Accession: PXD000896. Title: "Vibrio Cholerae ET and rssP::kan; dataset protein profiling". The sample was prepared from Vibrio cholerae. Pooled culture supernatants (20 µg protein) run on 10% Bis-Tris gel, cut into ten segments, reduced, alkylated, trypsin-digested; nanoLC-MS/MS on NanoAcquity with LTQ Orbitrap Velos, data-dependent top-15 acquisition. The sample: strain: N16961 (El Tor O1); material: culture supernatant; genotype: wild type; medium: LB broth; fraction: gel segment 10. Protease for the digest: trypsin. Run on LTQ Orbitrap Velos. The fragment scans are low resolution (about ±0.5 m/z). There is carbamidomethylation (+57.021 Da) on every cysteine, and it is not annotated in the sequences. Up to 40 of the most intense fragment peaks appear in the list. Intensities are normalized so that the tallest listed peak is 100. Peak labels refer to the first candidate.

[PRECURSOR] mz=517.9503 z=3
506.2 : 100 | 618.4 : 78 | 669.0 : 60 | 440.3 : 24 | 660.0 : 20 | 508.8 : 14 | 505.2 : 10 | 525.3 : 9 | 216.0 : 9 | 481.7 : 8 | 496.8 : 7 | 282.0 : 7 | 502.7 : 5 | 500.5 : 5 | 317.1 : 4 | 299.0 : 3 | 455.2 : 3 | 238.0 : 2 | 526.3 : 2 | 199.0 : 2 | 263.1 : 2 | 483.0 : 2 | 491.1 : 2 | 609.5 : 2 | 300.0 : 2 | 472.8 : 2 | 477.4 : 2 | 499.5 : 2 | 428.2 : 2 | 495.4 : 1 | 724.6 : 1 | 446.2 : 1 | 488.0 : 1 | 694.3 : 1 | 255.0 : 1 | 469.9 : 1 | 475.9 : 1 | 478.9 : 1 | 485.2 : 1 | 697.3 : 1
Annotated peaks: 199.0 -> b2-NH3 | 216.0 -> b2 | 263.1 -> y5++ | 317.1 -> b3 | 440.3 -> y13-H2O+++ | 455.2 -> y9++ | 505.2 -> b10-H2O++ | 525.3 -> y5 | 526.3 -> y5 13C | 618.4 -> y12++ | 660.0 -> y13-H2O++ | 669.0 -> y13++
ID: SQTPTKPDTAPAPLK
Estimated probability: 0.99
Error: -0.9 ppm
Intensity explained: 56%
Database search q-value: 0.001
Precursor neutral mass: 1550.829 Da
Stretches of unproven order: S1-Q2, P4-K6, P7-A10, P11-K15